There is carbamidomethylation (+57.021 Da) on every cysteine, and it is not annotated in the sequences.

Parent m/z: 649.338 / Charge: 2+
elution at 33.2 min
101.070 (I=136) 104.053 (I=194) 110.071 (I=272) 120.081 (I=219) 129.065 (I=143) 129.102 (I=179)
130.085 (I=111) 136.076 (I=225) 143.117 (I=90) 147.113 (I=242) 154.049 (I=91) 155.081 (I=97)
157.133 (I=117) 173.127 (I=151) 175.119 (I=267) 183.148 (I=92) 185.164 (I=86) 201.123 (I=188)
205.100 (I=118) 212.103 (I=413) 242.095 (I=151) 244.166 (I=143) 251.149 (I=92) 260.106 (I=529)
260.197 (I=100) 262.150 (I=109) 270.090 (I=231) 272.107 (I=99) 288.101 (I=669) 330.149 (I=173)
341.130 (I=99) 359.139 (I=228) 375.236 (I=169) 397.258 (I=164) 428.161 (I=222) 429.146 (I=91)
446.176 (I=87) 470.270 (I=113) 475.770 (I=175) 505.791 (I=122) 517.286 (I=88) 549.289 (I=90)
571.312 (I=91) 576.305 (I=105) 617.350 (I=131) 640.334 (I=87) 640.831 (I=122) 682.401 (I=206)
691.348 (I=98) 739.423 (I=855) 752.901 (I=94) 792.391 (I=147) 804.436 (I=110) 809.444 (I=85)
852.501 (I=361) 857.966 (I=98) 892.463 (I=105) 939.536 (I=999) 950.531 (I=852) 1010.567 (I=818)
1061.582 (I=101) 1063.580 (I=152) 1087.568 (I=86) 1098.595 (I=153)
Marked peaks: 175.12 y1 +R, 262.15 y2 +S, 375.24 y3 +I, 682.40 y6 +GHI, 739.42 y7 +G, 852.50 y8 +L, 939.54 y9 +S, 470.27 y9^2, 1010.57 y10 +A, 505.79 y10^2, 571.31 y11^2 +M, 288.10 b2 +(+42.01)-NM, 359.14 b3 +A, 446.18 b4 +S, 270.09 b2-18, 341.13 b3-18, 428.16 b4-18, 429.15 b4-17, 129.07 a1, 260.11 a2, 640.33 precursor-18^2, 640.83 precursor-17^2, 173.13 int SL-28, 201.12 int SL, 251.15 int HI, 104.05 M immonium, 110.07 H immonium
Potential peptides: {"(+42.01)-NMASLGGHIISR": 0.99}
Modifications: acetylation on the N-terminus | Cleavages seen: 9 of 11 | From protein: Aldehyde oxidase (AOX1, Q06278) | Residues: 351-362 | Observed mass: 1296.661 Da

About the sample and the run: In terms of species, the sample is from Homo sapiens. The peptides come from proteins digested with trypsin. Tandem mass spectra were obtained by HCD.